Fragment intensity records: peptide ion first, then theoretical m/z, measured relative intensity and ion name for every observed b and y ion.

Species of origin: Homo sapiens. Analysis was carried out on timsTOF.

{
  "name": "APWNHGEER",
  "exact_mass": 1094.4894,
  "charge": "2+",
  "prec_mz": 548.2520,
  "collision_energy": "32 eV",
  "peak_mz": [433.204, 469.219, 490.226, 627.284, 741.327, 792.342, 927.407, 1024.459],
  "ab": [350, 203, 164, 642, 1000, 274, 438, 261],
  "label": ["y3", "b4", "y4", "y5", "y6", "b7", "y7", "y8"]
}

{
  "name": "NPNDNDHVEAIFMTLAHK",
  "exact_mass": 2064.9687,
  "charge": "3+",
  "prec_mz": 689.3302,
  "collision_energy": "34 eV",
  "peak_mz": [284.172, 355.209, 404.154, 453.689, 516.289, 553.729, 569.341, 698.874, 700.381, 807.302, 813.409, 847.449, 960.534, 1031.571, 1160.613, 1219.534],
  "ab": [536, 454, 969, 825, 742, 1000, 732, 773, 258, 732, 928, 485, 691, 670, 93, 351],
  "label": ["y2", "y3", "b7^2", "b8^2", "y9^2", "b10^2", "y5", "y12^2", "y6", "b7", "y14^2", "y7", "y8", "y9", "y10", "b11"]
}

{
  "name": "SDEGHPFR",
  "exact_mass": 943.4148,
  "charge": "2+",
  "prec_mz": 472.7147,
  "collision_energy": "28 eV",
  "peak_mz": [322.187, 332.109, 389.130, 419.240, 526.189, 556.299, 613.320, 623.242, 742.363, 770.310, 857.390],
  "ab": [64, 49, 58, 1000, 145, 71, 467, 83, 202, 66, 276],
  "label": ["y2", "b3", "b4", "y3", "b5", "y4", "y5", "b6", "y6", "b7", "y7"]
}

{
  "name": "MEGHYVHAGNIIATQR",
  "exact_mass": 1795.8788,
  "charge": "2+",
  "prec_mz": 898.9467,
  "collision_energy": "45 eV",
  "peak_mz": [455.171, 618.234, 717.302, 815.473, 854.361, 872.495, 943.532, 1080.591],
  "ab": [1000, 711, 253, 614, 639, 277, 843, 374],
  "label": ["b4", "b5", "b6", "y7", "b7", "y8", "y9", "y10"]
}